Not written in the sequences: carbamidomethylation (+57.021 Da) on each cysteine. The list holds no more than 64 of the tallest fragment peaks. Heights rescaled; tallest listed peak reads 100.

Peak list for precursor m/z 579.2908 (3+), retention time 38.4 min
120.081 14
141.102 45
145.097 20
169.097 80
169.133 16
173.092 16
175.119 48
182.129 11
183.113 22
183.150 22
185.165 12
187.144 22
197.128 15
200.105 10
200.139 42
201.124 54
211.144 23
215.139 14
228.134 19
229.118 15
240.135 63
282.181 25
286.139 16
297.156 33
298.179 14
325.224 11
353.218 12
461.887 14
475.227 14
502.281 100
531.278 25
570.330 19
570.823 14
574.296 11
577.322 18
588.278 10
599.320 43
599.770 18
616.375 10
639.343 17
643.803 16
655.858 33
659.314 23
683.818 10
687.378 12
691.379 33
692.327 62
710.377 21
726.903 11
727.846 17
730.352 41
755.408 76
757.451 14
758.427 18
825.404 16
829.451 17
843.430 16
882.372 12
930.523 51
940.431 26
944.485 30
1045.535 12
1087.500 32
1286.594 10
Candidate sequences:
* LPAAPAQFDDAHPVMR, confident
Modified residues: none; Calculated mass: 1734.8512 Da; Mass error: -0.3 ppm; Cleavages seen: 11 of 15; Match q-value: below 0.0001; From protein: Formyl-CoA transferase (FRAAL3480, Q0RK36); Location: 349-364; Order taken from the database: L1-P2, A6-Q7, P13-M15
Peaks accounted for: 175.119 y(1), 502.281 y(4), 639.343 y(5), 710.377 y(6), 825.404 y(7), 940.431 y(8), 1087.500 y(9), 1286.594 y(11), 643.803 y(11)^2+, 692.327 y(12)^2+, 727.846 y(13)^2+, 211.144 b(2), 282.181 b(3), 353.218 b(4), 599.770 y(10)-17^2+, 683.818 y(12)-17^2+, 183.150 a(2), 325.224 a(4), 240.135 int. PAA, 297.156 int. PAQ, 120.081 imm. F
Likely interfering peptide: ITTLAAYSYR (2+, m/z 579.81): 215.139 b(2), 588.278 y(4), 659.314 y(5), 730.352 y(6), 944.485 y(8), 1045.535 y(9)

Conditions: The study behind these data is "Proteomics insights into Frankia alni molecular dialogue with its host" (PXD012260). Biological source: Frankia alni ACN14a. The sample: strain: ACN14a. Digest: trypsin. The peptides were measured on Q Exactive.